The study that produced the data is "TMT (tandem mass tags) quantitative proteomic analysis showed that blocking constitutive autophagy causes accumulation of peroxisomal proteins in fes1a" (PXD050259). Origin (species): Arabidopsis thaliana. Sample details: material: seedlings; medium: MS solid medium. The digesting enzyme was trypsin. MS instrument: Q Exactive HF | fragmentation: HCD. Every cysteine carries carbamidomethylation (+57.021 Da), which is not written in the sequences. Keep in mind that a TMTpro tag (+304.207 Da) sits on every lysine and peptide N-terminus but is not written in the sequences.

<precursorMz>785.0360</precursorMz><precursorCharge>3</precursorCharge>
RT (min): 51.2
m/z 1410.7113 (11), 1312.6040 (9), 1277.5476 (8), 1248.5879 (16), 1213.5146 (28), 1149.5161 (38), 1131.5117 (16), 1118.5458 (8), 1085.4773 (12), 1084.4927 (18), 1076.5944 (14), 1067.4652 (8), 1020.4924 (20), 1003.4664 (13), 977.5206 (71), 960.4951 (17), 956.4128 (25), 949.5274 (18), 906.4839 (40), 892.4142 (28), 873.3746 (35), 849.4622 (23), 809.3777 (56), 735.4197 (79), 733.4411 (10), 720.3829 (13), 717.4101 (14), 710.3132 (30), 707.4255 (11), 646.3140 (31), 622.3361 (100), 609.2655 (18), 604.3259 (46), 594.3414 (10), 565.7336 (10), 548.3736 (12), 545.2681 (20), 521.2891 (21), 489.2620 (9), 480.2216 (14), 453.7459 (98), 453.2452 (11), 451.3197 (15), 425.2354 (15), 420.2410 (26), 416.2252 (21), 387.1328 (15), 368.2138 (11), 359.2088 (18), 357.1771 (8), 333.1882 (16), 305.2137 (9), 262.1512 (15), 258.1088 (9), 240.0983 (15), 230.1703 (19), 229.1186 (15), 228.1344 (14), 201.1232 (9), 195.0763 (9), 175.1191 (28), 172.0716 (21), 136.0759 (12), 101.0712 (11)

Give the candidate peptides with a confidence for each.
DTTLNGAVEQM[Oxidation]YTEM[Oxidation]ASR
Confidence in the match: 99%

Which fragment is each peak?
175.12 y1 +R; 262.15 y2 +S; 333.19 y3 +A; 480.22 y4 +M[Oxidation]; 609.27 y5 +E; 710.31 y6 +T; 873.37 y7 +Y; 420.24 b1 +D; 521.29 b2 +T; 622.34 b3 +T; 735.42 b4 +L; 849.46 b5 +N; 906.48 b6 +G; 977.52 b7 +A; 1076.59 b8 +V; 416.23 y4-CH4SO; 545.27 y5-CH4SO; 646.31 y6-CH4SO; 809.38 y7-CH4SO; 956.41 y8-CH4SO; 565.73 y9-H2O 2+; 1213.51 y10-CH4SO; 604.33 b3-H2O; 717.41 b4-H2O; 960.50 b7-NH3; 594.34 a3; 707.43 a4; 949.53 a7; 172.07 NG internal; 201.12 VE-CO internal; 228.13 LN internal; 229.12 VE internal; 240.10 EQ-H2O internal; 258.11 EQ internal; 357.18 VEQ internal; 101.07 imm Q; 136.08 imm Y; 305.21 intact tag